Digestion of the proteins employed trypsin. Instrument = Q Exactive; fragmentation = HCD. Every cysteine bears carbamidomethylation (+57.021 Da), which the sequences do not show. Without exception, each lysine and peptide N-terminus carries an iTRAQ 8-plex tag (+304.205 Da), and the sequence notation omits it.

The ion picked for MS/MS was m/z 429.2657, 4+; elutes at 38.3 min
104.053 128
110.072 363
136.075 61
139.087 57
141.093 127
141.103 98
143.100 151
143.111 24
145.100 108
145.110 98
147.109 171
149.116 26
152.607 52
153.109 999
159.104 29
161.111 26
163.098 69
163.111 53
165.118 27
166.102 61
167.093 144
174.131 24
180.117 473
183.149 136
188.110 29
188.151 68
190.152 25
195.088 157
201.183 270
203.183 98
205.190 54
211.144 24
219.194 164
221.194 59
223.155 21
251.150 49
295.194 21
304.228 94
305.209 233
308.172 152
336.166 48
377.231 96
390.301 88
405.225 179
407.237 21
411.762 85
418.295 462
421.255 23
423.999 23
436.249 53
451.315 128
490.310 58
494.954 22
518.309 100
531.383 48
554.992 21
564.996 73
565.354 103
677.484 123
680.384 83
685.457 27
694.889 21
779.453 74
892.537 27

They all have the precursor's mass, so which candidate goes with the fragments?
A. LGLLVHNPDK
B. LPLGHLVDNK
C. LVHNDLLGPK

The answer is LPLGHLVDNK, option B. Matches (b and y ions) = 2 for A, 8 for B and 2 for C.

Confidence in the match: confident, 99%
Annotated peaks: imm(H) at 110.072; intact tag at 305.209; internal-LGH at 308.172; a1 at 390.301; internal-PLGH at 405.225; internal-GHLV at 407.237; b5^2+ at 411.762; b1 at 418.295; internal-LGHL at 421.255; y1 at 451.315; internal-PLGHL at 518.309; y2 at 565.354; y3 at 680.384; b4 at 685.457; y4 at 779.453; y5 at 892.537